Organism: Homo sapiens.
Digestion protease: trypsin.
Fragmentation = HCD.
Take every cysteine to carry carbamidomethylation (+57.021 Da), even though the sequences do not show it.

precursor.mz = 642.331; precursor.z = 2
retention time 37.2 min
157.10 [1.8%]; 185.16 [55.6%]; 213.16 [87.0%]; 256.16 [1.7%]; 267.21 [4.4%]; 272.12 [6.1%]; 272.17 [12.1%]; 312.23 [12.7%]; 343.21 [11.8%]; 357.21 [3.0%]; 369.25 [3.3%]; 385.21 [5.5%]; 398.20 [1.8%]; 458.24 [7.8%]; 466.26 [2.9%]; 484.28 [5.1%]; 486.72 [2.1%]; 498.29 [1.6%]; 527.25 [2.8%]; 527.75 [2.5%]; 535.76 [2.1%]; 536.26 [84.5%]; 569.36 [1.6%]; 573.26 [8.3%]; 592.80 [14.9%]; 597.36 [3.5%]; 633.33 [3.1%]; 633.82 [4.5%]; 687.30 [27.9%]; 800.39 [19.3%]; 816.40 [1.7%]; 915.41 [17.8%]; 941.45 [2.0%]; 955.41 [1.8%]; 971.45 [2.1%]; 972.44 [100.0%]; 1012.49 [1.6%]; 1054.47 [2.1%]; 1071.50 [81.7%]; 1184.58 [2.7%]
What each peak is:
- y2 +PR, 272.17
- y3 +A, 343.21
- y4 +N[Deamidated], 458.24
- y5 +D, 573.26
- y6 +N, 687.30
- y7 +L, 800.39
- y8 +D, 915.41
- y9 +G, 972.44
- y9^2, 486.72
- y10 +V, 1071.50
- y10^2, 536.26
- y11 +L, 1184.58
- y11^2, 592.80
- b2 +VL, 213.16
- b3 +V, 312.23
- b4 +G, 369.25
- b5 +D, 484.28
- b6 +L, 597.36
- b9 +NDN[Deamidated], 941.45
- b10 +A, 1012.49
- y9-17, 955.41
- y10-17, 1054.47
- y10-18^2, 527.25
- y10-17^2, 527.75
- b5-18, 466.26
- a2, 185.16
- a6, 569.36
- prec-18^2, 633.33
- prec-17^2, 633.82
- VG internal, 157.10
- VGD internal, 272.12
- LVGD internal, 385.21
Candidate: VLVGDLNDN[Deamidated]APR
Confidence: 0.99
Calculated monoisotopic mass: 1282.6517 Da; Matched intensity: 97%; Backbone bonds with an ion: 10 of 11; Neutral mass: 1282.647 Da; Order not fixed by the main ion series: P11-R12